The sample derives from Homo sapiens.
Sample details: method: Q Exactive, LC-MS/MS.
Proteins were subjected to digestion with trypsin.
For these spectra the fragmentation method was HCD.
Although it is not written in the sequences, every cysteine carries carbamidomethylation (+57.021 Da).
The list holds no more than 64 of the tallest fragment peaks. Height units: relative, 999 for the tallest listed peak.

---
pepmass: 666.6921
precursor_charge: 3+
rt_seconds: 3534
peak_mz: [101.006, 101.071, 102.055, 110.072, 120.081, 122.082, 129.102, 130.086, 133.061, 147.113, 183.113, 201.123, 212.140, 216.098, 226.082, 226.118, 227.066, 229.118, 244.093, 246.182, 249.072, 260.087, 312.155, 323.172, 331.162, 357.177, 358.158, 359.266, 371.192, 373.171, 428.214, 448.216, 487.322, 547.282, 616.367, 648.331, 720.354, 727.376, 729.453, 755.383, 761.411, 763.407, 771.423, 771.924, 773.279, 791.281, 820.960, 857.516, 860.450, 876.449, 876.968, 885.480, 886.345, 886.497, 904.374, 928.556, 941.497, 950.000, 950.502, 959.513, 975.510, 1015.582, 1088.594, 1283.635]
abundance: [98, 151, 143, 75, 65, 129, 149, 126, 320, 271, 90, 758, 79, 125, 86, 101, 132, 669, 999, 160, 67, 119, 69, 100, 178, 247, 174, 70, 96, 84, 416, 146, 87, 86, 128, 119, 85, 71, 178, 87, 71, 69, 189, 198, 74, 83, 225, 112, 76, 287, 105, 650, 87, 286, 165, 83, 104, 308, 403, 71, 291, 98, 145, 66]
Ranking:
1) VEEVNRQQSAQLEQLVK	99%
Elemental formula: C84H144N26O30; Monoisotopic mass: 1997.0542 Da; Mass error: +0.2 ppm; Intensity explained: 54%; From protein: FYVE and coiled-coil domain-containing protein 1 (FYCO1, Q9BQS8); Location: 417-433; Organism: Homo sapiens; Measured neutral mass: 1997.054 Da; Stretches of unproven order: N5-R6
Fragment assignments: 201.123 is a2, 229.118 is b2, 885.480 is y15(2+), 428.214 is b7(2+), 950.502 is y16(2+) iso1, 950.000 is y16(2+), 147.113 is y1, 820.960 is y14(2+), 771.924 is y13(2+) iso1, 771.423 is y13(2+), 729.453 is y6, 358.158 is b3, 246.182 is y2, 101.071 is immonium Q, 129.102 is y1-18, 102.055 is immonium E, 616.367 is y5, 130.086 is y1-17, 216.098 is int QS, 857.516 is y7, 876.968 is y15-17(2+), 941.497 is y16-17(2+), 1015.582 is y9, 371.192 is int QLE, 487.322 is y4, 928.556 is y8, 727.376 is b6, 359.266 is y3